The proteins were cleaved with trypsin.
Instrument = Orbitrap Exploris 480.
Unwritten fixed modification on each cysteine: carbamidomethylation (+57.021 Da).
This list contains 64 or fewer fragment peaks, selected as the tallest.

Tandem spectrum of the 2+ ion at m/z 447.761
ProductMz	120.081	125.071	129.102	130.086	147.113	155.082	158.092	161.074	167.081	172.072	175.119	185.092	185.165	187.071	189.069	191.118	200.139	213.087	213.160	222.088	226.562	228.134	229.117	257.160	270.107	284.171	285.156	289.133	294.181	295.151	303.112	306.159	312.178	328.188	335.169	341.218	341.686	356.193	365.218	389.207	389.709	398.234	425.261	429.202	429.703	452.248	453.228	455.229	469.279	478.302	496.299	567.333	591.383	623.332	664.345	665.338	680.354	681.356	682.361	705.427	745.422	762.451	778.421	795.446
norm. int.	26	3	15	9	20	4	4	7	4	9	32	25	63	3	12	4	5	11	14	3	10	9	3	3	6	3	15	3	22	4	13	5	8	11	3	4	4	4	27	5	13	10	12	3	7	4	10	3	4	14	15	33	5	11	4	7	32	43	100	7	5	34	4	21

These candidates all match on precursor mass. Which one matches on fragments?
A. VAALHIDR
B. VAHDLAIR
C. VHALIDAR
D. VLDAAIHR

Answer: D
How many b and y ions match? 3 for A, 4 for B, 4 for C and 11 for D.

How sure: 99%
Interpreted peaks:
m/z 682.361: y6
m/z 185.165: a2
m/z 567.333: y5
m/z 175.119: y1
m/z 795.446: y7
m/z 496.299: y4
m/z 213.160: b2
m/z 389.709: y7-NH3 2+
m/z 425.261: y3
m/z 328.188: b3
m/z 312.178: y2
m/z 665.338: y6-NH3
m/z 452.248: b5-H2O
m/z 295.151: y2-NH3
m/z 341.686: y6 2+
m/z 158.092: y1-NH3
m/z 778.421: y7-NH3
m/z 664.345: y6-H2O
m/z 229.117: internal LD
m/z 284.171: y5 2+
m/z 187.071: internal DA